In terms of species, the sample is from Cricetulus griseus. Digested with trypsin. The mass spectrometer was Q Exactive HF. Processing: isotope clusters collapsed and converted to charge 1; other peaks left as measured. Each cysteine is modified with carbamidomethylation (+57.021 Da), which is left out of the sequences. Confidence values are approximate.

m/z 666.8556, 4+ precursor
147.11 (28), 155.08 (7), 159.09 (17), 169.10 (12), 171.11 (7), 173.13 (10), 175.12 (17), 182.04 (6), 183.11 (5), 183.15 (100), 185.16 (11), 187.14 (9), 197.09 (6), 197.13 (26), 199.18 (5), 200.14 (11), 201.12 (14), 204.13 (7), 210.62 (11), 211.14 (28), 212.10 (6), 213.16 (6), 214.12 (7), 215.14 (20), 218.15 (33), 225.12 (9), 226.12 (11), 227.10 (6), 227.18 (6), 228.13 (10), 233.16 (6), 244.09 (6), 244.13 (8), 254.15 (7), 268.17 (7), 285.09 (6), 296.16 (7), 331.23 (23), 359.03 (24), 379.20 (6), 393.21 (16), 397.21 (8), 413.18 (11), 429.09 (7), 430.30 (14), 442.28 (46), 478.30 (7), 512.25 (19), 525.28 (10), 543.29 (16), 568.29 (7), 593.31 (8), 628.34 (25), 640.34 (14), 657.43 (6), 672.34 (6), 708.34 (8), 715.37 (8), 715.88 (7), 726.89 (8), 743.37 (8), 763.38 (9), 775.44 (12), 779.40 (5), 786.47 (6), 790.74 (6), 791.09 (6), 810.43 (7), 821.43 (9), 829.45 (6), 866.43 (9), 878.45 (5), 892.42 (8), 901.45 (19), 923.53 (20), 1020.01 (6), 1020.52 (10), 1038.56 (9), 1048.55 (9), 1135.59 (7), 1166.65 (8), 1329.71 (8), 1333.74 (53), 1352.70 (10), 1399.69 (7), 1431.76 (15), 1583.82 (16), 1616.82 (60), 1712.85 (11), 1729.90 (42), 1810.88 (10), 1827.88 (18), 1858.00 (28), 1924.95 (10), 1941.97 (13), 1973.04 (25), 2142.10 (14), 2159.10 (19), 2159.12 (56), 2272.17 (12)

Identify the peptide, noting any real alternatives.
1. (pyro)-QLAPIWDKLGETYKDHENIVIAK (99%)

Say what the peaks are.
1616.82  y14
2159.12  y18
1729.90  y15
218.15  y2
1858.00  y16
147.11  y1
197.13  a2
1973.04  y17
331.23  y3
923.53  y8
512.25  int. PIWD
159.09  imm(W)
393.21  b4
543.29  int. IWDK
640.34  int. PIWDK
201.12  y2-NH3
2142.10  y18-NH3
430.30  y4
2272.17  y19
200.14  y2-H2O
225.12  b2
1038.56  y9
1329.71  y11
1166.65  y10
296.16  b3
715.88  y12++
268.17  a3
786.47  y7
657.43  y6

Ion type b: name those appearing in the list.
b2, b3 and b4.

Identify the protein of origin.
Protein disulfide-isomerase (A0A3L7H9R3), residues 404 to 426; the same sequence is also encoded elsewhere (other genes: 3).

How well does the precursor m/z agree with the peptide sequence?
The error is -1.0 ppm relative to the theoretical m/z of 666.8563.